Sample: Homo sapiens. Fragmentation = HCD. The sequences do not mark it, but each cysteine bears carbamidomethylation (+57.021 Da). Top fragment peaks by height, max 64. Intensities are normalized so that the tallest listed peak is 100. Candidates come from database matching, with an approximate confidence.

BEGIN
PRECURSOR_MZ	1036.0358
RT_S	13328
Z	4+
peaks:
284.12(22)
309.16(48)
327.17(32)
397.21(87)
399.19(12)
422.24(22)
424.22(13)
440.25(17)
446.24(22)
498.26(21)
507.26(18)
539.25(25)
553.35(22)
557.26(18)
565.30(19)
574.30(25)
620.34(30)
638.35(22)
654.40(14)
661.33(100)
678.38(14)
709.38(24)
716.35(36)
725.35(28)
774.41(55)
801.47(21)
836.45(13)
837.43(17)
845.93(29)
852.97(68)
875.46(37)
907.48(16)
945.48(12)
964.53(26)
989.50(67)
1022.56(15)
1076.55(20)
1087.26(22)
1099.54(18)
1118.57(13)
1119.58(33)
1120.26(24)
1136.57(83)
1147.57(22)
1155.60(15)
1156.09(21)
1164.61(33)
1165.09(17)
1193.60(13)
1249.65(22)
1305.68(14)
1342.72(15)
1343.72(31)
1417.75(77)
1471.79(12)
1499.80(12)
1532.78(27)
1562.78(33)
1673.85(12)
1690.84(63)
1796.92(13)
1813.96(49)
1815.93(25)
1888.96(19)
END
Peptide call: TPAEVPHSTGVASNTIQPTPQTIPAIDPALFNTISQGDVR [fairly high]
Mods: none
Matched intensity: 68%
Bond coverage: 19 of 39
Organism: Homo sapiens
Neutral mass: 4140.114 Da
Residues whose order the peaks leave open: T1-E4, P6-V11, S13-T15, P18-T19, P20-I23, P24-I26, P28-A29, G37-R40
Peaks accounted for: 284.12 [DPA internal], 309.16 [QPT-H2O internal], 327.17 [QPT internal], 397.21 [PAEV internal], 399.19 [b4], 424.22 [QPTP internal], 440.25 [TIQP internal], 446.24 [y4], 498.26 [b5], 565.30 [PAIDPA internal], 574.30 [y5], 638.35 [PTPQTI internal], 661.33 [y6], 709.38 [y13 2+], 716.35 [b15-H2O 2+], 725.35 [b15 2+], 774.41 [y7], 845.93 [b17 2+], 875.46 [y8], 907.48 [y17 2+], 989.50 [y9], 1076.55 [b11], 1099.54 [b22-NH3 2+], 1119.58 [a12], 1136.57 [y10], 1147.57 [b12], 1155.60 [b23-H2O 2+], 1156.09 [b23-NH3 2+], 1249.65 [y11], 1417.75 [y13], 1532.78 [y14], 1562.78 [b16], 1690.84 [b17], 1796.92 [y17-NH3], 1813.96 [y17], 1888.96 [b19]